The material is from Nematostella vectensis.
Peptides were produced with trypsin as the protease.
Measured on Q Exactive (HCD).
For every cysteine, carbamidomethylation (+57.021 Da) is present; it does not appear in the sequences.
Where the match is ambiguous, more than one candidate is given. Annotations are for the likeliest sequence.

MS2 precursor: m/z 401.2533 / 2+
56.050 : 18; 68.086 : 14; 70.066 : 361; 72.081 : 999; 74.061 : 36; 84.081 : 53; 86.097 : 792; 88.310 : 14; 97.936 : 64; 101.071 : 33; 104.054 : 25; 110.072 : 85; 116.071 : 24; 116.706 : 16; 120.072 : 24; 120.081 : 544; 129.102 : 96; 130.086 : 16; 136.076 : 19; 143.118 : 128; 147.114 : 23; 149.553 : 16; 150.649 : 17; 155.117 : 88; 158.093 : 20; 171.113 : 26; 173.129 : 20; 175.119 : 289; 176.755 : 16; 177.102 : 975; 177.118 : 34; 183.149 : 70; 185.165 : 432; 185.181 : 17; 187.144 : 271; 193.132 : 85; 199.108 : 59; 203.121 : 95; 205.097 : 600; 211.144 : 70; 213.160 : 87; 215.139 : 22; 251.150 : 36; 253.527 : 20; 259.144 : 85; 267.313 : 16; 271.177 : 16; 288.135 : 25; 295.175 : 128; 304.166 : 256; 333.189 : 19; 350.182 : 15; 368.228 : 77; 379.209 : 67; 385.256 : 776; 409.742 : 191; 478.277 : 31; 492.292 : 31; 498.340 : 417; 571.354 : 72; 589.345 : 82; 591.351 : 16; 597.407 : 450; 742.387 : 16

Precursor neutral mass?
First m/z − 1.00728, then × 2: 800.492 Da.

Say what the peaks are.
immonium P 70.07; immonium V 72.08; immonium L/I 86.10; immonium F 120.08; y1-NH3 158.09; y1 175.12; a2 177.10; IP-CO internal 183.15; VI-CO internal 185.17; b2 205.10; IP internal 211.14; VI internal 213.16; y2-NH3 271.18; b3 304.17; y3-NH3 368.23; y3 385.26; y4 498.34; y5 597.41

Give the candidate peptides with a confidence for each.
GFVIPIR (85%)

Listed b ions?
b2 and b3.

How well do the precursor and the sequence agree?
A theoretical m/z of 401.2527 puts the error at +1.5 ppm.